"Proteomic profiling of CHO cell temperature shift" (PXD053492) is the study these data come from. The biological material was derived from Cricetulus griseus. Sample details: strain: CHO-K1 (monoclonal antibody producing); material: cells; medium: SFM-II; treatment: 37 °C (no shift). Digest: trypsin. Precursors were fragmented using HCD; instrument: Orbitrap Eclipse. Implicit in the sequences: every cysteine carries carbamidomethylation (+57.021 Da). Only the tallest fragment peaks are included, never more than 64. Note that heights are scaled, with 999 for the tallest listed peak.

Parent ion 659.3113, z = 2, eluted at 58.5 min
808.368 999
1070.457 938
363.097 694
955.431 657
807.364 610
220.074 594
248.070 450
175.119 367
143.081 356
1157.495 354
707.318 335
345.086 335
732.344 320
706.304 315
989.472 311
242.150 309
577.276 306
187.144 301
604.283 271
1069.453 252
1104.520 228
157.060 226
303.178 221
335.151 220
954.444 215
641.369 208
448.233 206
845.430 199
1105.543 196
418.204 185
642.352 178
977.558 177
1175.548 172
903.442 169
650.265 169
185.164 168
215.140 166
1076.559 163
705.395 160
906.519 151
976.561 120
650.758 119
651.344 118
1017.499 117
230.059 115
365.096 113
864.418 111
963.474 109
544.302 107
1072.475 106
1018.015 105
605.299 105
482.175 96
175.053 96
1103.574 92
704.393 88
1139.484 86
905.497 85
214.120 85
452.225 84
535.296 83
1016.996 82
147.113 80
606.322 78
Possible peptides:
  AAADGSLQWDGAR (0.99)
Modified residues: none
Calculated mass: 1316.6109 Da
Precursor mass error: -2.2 ppm
Bonds covered: 10 of 12
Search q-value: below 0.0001
Stretches of unproven order: G5-S6
Fragment ions:
808.368 999 n/a
1070.457 938 n/a
363.097 694 n/a
955.431 657 n/a
807.364 610 n/a
220.074 594 n/a
248.070 450 n/a
175.119 367 y1
143.081 356 b2
1157.495 354 n/a
707.318 335 n/a
345.086 335 n/a
732.344 320 y6
706.304 315 n/a
989.472 311 y9
242.150 309 n/a
577.276 306 n/a
187.144 301 n/a
604.283 271 y5
1069.453 252 n/a
1104.520 228 y10
157.060 226 n/a
303.178 221 y3
335.151 220 n/a
954.444 215 n/a
641.369 208 n/a
448.233 206 n/a
845.430 199 y7
1105.543 196 n/a
418.204 185 y4
642.352 178 n/a
977.558 177 n/a
1175.548 172 y11
903.442 169 n/a
650.265 169 n/a
185.164 168 n/a
215.140 166 n/a
1076.559 163 n/a
705.395 160 n/a
906.519 151 n/a
976.561 120 n/a
650.758 119 n/a
651.344 118 n/a
1017.499 117 n/a
230.059 115 n/a
365.096 113 n/a
864.418 111 n/a
963.474 109 n/a
544.302 107 n/a
1072.475 106 b11
1018.015 105 n/a
605.299 105 n/a
482.175 96 n/a
175.053 96 n/a
1103.574 92 n/a
704.393 88 n/a
1139.484 86 n/a
905.497 85 n/a
214.120 85 b3
452.225 84 n/a
535.296 83 n/a
1016.996 82 n/a
147.113 80 n/a
606.322 78 n/a
Probably co-isolated: CSDFTEEICR [z=2] - 248.070: b2, 335.151: y2, 363.097: b3, 448.233: y3, 577.276: y4, 807.364: y6